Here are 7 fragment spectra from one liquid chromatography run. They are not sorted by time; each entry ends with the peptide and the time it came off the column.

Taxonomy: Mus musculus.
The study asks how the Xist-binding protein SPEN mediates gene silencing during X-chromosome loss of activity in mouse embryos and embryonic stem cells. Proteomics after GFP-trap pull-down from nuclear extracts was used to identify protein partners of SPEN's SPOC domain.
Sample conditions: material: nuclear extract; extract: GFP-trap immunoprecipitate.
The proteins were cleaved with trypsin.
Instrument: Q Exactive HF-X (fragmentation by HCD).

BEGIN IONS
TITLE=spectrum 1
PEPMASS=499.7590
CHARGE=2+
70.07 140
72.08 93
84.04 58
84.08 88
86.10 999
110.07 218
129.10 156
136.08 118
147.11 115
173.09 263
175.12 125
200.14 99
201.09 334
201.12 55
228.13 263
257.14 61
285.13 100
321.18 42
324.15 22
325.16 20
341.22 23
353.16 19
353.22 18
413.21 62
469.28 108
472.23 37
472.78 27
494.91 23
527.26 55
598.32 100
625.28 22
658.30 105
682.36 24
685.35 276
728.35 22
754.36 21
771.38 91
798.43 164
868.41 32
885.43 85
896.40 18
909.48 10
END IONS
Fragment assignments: y1 147.11, y3 413.21, y4 527.26, y5 658.30, y6 771.38, y7 885.43, b2 228.13, b3 341.22, y1-H2O 129.10, y6-NH3 754.36, y7-NH3 868.41, a2 200.14, E-H2O immonium 84.04, K-NH3 immonium 84.08, L/I immonium 86.10, H immonium 110.07
Best match: INIMNHEK (confidence 99%)
RT (min): 27.1

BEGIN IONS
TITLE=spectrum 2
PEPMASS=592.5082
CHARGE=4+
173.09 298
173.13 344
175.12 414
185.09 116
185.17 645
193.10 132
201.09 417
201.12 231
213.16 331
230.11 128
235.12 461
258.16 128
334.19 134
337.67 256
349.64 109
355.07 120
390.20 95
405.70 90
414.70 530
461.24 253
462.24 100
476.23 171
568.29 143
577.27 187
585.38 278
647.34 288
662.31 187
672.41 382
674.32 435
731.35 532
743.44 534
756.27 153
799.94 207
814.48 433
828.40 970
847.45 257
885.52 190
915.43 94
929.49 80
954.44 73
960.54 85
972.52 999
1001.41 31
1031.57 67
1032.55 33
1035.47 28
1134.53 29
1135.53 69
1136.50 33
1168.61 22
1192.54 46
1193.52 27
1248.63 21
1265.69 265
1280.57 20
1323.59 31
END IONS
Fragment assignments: y1 175.12, y3 476.23, y4 577.27, y5 674.32, y5²⁺ 337.67, y6 731.35, y7 828.40, y7²⁺ 414.70, y8 915.43, y11 1192.54, b2 201.09, y7-H2O²⁺ 405.70, y9-H2O 954.44, a2 173.09
Best match: AEAENNSGVESSGYGSPGPTWDR (confidence 99%)
Looks chimeric with: WVDHKPASNVQTETVMQPHVPHAITVSVANEK, 6+, precursor 592.47. Ions: y3 390.20, y4 461.24, y6 647.34, y8 847.45, y10 1031.57, y12 1265.69
RT (min): 50.3

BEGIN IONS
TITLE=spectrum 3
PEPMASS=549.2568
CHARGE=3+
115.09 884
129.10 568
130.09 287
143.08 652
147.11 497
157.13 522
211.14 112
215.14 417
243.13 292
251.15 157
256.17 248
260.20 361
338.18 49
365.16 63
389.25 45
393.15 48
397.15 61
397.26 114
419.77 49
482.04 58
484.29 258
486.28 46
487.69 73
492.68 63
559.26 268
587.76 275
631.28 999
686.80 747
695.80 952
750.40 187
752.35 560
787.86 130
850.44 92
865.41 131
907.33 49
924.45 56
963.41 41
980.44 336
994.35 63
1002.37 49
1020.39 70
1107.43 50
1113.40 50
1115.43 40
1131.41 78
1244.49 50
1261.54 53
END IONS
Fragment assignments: y1 147.11, y2 260.20, y3 397.26, y4 484.29, y7 865.41, y8 980.44, y9²⁺ 559.26, y10²⁺ 587.76, y11²⁺ 631.28, y12²⁺ 695.80, y13²⁺ 752.35, y14²⁺ 787.86, b2 143.08, b3 256.17, y1-H2O 129.10, y1-NH3 130.09, y8-NH3 963.41, y12-H2O²⁺ 686.80, a2 115.09, int. IE-CO 215.14, int. IE 243.13, int. HI 251.15, int. SHI 338.18, int. SGHD 397.15
Best match: AAIESGHDDHESHIK (confidence 99%)
RT (min): 19.4

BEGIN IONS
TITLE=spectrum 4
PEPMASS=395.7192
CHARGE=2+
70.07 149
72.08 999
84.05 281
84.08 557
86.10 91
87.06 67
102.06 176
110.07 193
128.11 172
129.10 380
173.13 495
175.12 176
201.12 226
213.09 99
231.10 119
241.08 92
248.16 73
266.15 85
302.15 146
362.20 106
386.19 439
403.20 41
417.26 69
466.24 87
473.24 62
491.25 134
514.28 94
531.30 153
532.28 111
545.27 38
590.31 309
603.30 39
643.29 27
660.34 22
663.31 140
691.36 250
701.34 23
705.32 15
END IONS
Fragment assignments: y2 248.16, y3 362.20, y4 491.25, y5 590.31, y6 691.36, b2 201.12, y1-H2O 129.10, y4-H2O 473.24, a2 173.13, V immonium 72.08, E-H2O immonium 84.05, K-NH3 immonium 84.08, N immonium 87.06, E immonium 102.06
Best match: VTVENTK (confidence 99%)
RT (min): 18.7

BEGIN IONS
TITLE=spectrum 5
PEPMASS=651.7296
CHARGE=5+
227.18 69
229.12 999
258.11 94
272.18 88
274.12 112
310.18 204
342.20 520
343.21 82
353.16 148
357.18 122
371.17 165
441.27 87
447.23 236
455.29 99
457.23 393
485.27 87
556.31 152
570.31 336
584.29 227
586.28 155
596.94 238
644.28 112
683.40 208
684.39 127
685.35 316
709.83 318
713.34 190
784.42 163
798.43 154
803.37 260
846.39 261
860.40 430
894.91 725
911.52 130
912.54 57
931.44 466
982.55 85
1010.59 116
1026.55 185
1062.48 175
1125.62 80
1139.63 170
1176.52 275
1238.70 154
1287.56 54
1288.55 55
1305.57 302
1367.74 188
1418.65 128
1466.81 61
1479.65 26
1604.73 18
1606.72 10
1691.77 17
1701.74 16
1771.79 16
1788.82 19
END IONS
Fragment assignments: y2 310.18, y3 447.23, y4 584.29, y5 713.34, y6 860.40, y7 931.44, y8 1062.48, y9 1176.52, y10 1305.57, y11 1418.65, y11²⁺ 709.83, y12 1604.73, y13 1691.77, y13²⁺ 846.39, y14 1788.82, y14²⁺ 894.91, y14³⁺ 596.94, b2 229.12, b3 342.20, b4 457.23, b5 570.31, b6 683.40, b9 982.55, b11 1238.70, b12 1367.74, b13 1466.81, y10-H2O 1287.56, y10-NH3 1288.55, y10-H2O²⁺ 644.28, y14-NH3 1771.79, int. LL 227.18, int. QE 258.11, int. SW 274.12, int. PSW-H2O 353.16, int. QEV 357.18, int. PSW 371.17, int. DLLV 441.27, int. LLDL 455.29, int. KQEV 485.27
Best match: DLLDLLVEAKQEVPSWLENMAFEHHYK (confidence 99%)
RT (min): 105.7

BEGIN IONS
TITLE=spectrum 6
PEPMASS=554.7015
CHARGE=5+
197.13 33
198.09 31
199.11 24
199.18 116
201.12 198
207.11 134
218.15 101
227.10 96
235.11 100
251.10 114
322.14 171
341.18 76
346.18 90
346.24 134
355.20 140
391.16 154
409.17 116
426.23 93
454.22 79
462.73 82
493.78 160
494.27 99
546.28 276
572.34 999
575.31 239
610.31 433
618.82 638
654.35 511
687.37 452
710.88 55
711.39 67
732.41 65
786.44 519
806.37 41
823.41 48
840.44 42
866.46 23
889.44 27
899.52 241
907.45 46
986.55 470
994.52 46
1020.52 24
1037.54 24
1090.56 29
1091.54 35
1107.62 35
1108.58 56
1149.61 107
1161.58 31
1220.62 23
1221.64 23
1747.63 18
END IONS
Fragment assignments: y2 218.15, y3 346.24, y5 572.34, y6 687.37, y7 786.44, y8 899.52, y9 986.55, y9²⁺ 493.78, y10 1149.61, y10²⁺ 575.31, y12²⁺ 654.35, y13²⁺ 710.88, b7 823.41, b8²⁺ 462.73, b9 1037.54, b10 1108.58, b11²⁺ 618.82, y2-NH3 201.12, b7-NH3 806.37, b8-NH3²⁺ 454.22, b10-H2O 1090.56, b10-NH3 1091.54, b10-NH3²⁺ 546.28, b11-NH3²⁺ 610.31, int. PE-CO 199.11, int. AY-CO 207.11, int. PE 227.10, int. AY 235.11, int. YS 251.10, int. SAY 322.14, int. PEK 355.20, int. SAYS 409.17, int. PEKA 426.23, int. KDIH 494.27, y13²⁺+i 711.39
Best match: QNSKDIHTLAQLISAYSLVDPEKAK (confidence 99%)
RT (min): 73.7

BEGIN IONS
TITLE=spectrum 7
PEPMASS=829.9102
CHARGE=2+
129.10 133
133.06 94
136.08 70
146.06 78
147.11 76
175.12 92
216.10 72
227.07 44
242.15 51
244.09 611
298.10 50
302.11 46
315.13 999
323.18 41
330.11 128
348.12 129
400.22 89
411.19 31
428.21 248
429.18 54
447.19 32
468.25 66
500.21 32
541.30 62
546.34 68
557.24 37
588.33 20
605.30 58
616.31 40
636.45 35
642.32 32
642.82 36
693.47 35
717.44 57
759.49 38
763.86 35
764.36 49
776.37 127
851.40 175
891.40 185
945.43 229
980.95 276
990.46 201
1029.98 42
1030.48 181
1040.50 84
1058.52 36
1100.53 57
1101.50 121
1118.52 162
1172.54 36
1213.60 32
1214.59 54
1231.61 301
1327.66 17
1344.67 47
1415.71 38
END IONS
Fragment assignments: y1 147.11, y4 468.25, y5 605.30, y7 776.37, y8 891.40, y9 990.46, y10 1118.52, y11 1231.61, y13 1415.71, b2 244.09, b3 315.13, b4 428.21, b5 541.30, y1-H2O 129.10, y10-NH3 1101.50, y11-H2O 1213.60, y11-NH3 1214.59, y12-NH3 1327.66, b2-NH3 227.07, b3-NH3 298.10, b4-NH3 411.19, a2 216.10, a4 400.22, int. LQ 242.15, Y immonium 136.08
Best match: DQAILQVDGNHGTYK (confidence 99%)
RT (min): 43.1